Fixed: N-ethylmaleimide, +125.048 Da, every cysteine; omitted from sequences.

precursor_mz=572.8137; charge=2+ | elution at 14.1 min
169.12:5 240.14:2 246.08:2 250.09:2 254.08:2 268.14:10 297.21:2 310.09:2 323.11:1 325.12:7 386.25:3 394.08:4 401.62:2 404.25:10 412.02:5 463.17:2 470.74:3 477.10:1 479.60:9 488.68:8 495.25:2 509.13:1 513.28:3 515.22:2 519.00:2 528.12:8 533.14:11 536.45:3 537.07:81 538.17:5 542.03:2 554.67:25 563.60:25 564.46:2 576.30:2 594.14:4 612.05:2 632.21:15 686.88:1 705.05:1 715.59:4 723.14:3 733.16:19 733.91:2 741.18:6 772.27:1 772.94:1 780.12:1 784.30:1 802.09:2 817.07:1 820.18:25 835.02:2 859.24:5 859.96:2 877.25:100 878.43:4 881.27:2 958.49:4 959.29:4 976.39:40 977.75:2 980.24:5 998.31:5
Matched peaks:
mz,ion
404.25,y4+
533.14,y5+ +E
632.21,y6+ +V
733.16,y7+ +T
820.18,y8+ +S
877.25,y9+ +G
976.39,y10+ +V
488.68,y10++
537.07,y11++ +P
169.12,b2+ +AP
268.14,b3+ +V
325.12,b4+ +G
412.02,b5+ +S
513.28,b6+ +T
612.05,b7+ +V
741.18,b8+ +E
998.31,b11+ +GTV
515.22,y5-H2O+
859.24,y9-H2O+
958.49,y10-H2O+
959.29,y10-NH3+
479.60,y10-H2O++
394.08,b5-H2O+
495.25,b6-H2O+
594.14,b7-H2O+
723.14,b8-H2O+
881.27,b10-H2O+
980.24,b11-H2O+
563.60,p-H2O++
878.43,y9+ isotope
Assignment: APVGSTVEGTVK
Posterior probability: 99%
Alternatives: none found
PTMs: none
Elemental formula: C49H85N13O18
Calculated mass: 1143.6136 Da
Matched intensity: 82%
Bond coverage: 9 of 11
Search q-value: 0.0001
Precursor neutral mass: 1143.613 Da

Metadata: Digestion protease: trypsin. MS instrument: Orbitrap Fusion Lumos | fragmentation: CID. Expect fragment mass errors of up to 0.5 m/z.